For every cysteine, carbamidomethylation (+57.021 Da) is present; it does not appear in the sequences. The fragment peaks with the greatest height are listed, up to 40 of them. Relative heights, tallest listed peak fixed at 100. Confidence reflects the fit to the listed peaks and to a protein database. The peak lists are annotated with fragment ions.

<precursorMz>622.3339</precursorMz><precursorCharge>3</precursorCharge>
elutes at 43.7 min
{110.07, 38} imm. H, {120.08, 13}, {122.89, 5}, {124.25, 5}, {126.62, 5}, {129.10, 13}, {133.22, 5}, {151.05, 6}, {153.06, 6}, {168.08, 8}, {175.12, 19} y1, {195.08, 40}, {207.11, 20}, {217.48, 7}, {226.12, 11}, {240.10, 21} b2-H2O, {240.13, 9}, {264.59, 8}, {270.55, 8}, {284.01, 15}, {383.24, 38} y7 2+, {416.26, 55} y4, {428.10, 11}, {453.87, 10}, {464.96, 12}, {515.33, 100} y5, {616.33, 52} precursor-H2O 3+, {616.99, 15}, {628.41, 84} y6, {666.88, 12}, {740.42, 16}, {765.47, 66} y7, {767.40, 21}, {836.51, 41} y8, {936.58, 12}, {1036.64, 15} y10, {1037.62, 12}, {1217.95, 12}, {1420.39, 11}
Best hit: (ac)-NTEKENATVAHLVGALR
Assignment confidence: 90%
Modifications: acetylation on the N-terminus; Calculated monoisotopic mass: 1863.9803 Da; Error: -0.2 ppm; Source protein: FAS-associated death domain protein (FADD, Q13158); Residues: 150-166; Taxon: Homo sapiens

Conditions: Sample from Homo sapiens. Proteins were subjected to digestion with trypsin. The data were collected using HCD fragmentation.